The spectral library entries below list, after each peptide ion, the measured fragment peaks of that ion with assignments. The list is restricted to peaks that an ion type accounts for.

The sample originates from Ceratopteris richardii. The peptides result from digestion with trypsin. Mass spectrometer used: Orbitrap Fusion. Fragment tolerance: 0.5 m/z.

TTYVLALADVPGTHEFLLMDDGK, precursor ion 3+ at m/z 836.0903
730.6[999] [y13 2+]
873.2[979] [y16 2+]
965.3[912] [y18 2+]
1021.8[807] [y19 2+]
929.8[796] [y17 2+]
1152.9[473] [y21 2+]
1071.3[305] [y20 2+]
815.7[299] [b8-H2O]
779.9[195] [y14 2+]
762.5[138] [b7]
1047.6[124] [b10]
744.5[109] [b7-H2O]
649.4[107] [b6]
769.1[102] [y21 3+]
631.4[101] [b6-H2O]
721.6[89] [y13-H2O 2+]
1048.6[73] [b10 isotope]
763.5[72] [b7 isotope]
560.4[64] [b5-H2O]
465.3[60] [b4]
948.5[60] [b9]
1459.7[60] [y13]
348.2[55] [b3-H2O]
578.4[54] [b5]
745.5[53] [b7-H2O isotope]
816.6[52] [b8-H2O isotope]
650.4[39] [b6 isotope]
632.5[39] [b6-H2O isotope]
1460.7[34] [y13 isotope]
1029.6[32] [b10-H2O]
681.9[30] [y12 2+]
949.6[29] [b9 isotope]
678.4[26] [y6]
366.2[26] [b3]
565.3[23] [y5]
720.4[22] [b14 2+]
579.4[22] [b5 isotope]
1030.5[22] [b10-H2O isotope]
561.4[21] [b5-H2O isotope]
791.5[20] [y7]
466.4[16] [b4 isotope]
Match confidence: almost certain

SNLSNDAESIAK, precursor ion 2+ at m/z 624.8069
616.0[999] [parent-H2O 2+]
934.4[721] [y9]
1047.5[376] [y10]
847.3[359] [y8]
935.4[342] [y9 isotope]
524.3[319] [y10 2+]
418.2[209] [y4]
733.4[207] [y7]
848.4[183] [y8 isotope]
202.1[164] [b2]
315.3[159] [b3]
1048.4[152] [y10 isotope]
618.3[96] [y6]
547.3[90] [y5]
218.1[78] [y2]
814.2[62] [b8-NH3]
385.1[62] [b4-NH3]
402.2[61] [b4]
1102.5[61] [b11]
831.4[52] [b8]
1013.4[40] [b10-H2O]
516.3[36] [b5]
832.4[33] [b8 isotope]
499.2[32] [b5-NH3]
685.2[29] [b7-NH3]
185.0[28] [b2-NH3]
1084.5[28] [b11-H2O]
1103.7[27] [b11 isotope]
916.4[27] [y9-H2O]
331.3[24] [y3]
815.3[24] [b8-NH3 isotope]
734.3[24] [y7 isotope]
384.2[24] [b4-H2O]
419.2[23] [y4 isotope]
684.2[23] [b7-H2O]
498.2[21] [b5-H2O]
702.3[19] [b7]
901.3[18] [b9-NH3]
548.4[18] [y5 isotope]
Match confidence: almost certain

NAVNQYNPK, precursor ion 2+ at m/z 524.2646
763.3[999] [y6]
515.0[934] [parent-H2O 2+]
862.4[627] [y7]
467.4[298] [y8 2+]
764.4[296] [y6 isotope]
285.2[264] [b3]
244.1[231] [y2]
863.5[210] [y7 isotope]
804.3[180] [b7]
787.3[158] [b7-NH3]
186.1[151] [b2]
358.2[137] [y3]
649.3[113] [y5]
510.2[84] [b5-NH3]
399.2[76] [b4]
690.3[67] [b6]
257.1[64] [a3]
788.2[54] [b7-NH3 isotope]
Match confidence: almost certain

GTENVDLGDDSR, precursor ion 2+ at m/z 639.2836
630.4[999] [parent-H2O 2+]
777.3[958] [y7]
549.1[545] [y5]
501.2[314] [b5]
729.3[253] [b7]
662.4[201] [y6]
990.4[192] [y9]
484.1[170] [b5-NH3]
244.1[163] [y2-H2O]
876.3[160] [y8]
377.2[155] [y3]
560.3[145] [y10 2+]
599.2[135] [b6-NH3]
778.5[119] [y7 isotope]
616.1[109] [b6]
492.3[87] [y4]
483.2[87] [b5-H2O]
884.3[82] [b9-NH3]
711.4[79] [b7-H2O]
474.1[76] [y4-H2O]
1103.6[67] [b11]
550.3[65] [y5 isotope]
859.4[63] [y8-NH3]
617.3[55] [b6 isotope]
730.2[54] [b7 isotope]
858.4[52] [y8-H2O]
1102.4[52] [y10-NH3]
663.6[49] [y6 isotope]
Match confidence: almost certain

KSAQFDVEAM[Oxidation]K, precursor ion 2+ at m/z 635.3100
626.5[999] [parent-H2O 2+]
1141.5[337] [y10]
593.4[261] [y5]
627.2[226] [parent-NH3 2+]
1054.4[190] [y9]
905.4[164] [b8]
677.2[149] [b6]
476.2[137] [y4-H2O]
398.1[105] [b4-NH3]
365.2[103] [y3]
678.0[84] [b6 isotope]
855.4[76] [y7]
287.1[55] [b3]
Match confidence: almost certain